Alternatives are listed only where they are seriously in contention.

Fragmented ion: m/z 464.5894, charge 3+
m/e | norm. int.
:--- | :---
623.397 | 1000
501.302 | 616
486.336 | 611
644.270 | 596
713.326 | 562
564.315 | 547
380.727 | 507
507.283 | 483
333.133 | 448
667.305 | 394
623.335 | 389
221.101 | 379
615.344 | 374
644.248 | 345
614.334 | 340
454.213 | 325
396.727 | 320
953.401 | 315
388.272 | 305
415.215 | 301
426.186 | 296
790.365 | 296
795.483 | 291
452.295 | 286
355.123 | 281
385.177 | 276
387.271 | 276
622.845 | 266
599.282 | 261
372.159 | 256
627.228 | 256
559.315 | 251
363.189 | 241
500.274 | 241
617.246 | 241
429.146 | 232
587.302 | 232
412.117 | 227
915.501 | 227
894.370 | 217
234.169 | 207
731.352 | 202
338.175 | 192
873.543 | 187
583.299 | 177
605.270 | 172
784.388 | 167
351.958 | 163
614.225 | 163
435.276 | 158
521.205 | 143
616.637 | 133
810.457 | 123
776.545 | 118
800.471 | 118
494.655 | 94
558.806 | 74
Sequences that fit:
1. FQDQLHHVLVR: confident, 99%
Modifications: none | Mass error: -0.4 ppm | Explained intensity: 23% | Cleavages seen: 7 of 10 | Observed mass: 1390.746 Da
Ions assigned:
387.271	y3
486.336	y4
623.397	y5
380.727	y6++
873.543	y7
501.302	y8++
622.845	y10++
614.334	y10-NH3++

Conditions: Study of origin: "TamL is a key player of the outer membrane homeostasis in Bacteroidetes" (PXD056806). Species sampled: Flavobacterium johnsoniae. Conditions of this sample: medium: CYE medium. Digestion protease: trypsin. MS used: timsTOF Pro.